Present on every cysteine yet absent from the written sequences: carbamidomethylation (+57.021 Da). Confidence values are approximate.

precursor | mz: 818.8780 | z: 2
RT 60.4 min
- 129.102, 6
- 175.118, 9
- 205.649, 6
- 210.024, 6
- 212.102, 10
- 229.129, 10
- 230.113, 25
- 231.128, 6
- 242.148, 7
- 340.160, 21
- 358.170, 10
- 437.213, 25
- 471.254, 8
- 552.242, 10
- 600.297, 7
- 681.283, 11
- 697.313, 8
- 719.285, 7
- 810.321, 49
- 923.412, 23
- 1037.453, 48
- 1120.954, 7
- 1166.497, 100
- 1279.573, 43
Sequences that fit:
1. AGTQIENIEEDFRD	99%
Molecular formula: C68H105N19O28; Calculated monoisotopic mass: 1635.7376 Da; Error: +2.3 ppm; Explained intensity: 88%; Cleavages seen: 9 of 13; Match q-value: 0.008; Organism: Mus musculus; Precursor neutral mass: 1635.741 Da; Cleavage: one end was not made by the enzyme; Order taken from the database: A1-T3, F12-D14
Matched peaks: y3 = 437.213, y4 = 552.242, y5 = 681.283, y6 = 810.321, y7 = 923.412, y8 = 1037.453, y9 = 1166.497, y10 = 1279.573, b3 = 230.113, b4 = 358.170, b5 = 471.254, b6 = 600.297, b3-H2O = 212.102, b4-H2O = 340.160, b7-NH3 = 697.313, internal-QI = 242.148

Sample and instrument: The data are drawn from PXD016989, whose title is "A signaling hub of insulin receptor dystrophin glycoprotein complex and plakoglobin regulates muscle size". This one is from Mus musculus. Conditions of this sample: extract: anion exchange (Resource Q) protein complex fraction, SDS-PAGE lane in-gel digest. Protein digestion was performed with trypsin. Fragmentation by HCD; spectra measured on Q Exactive.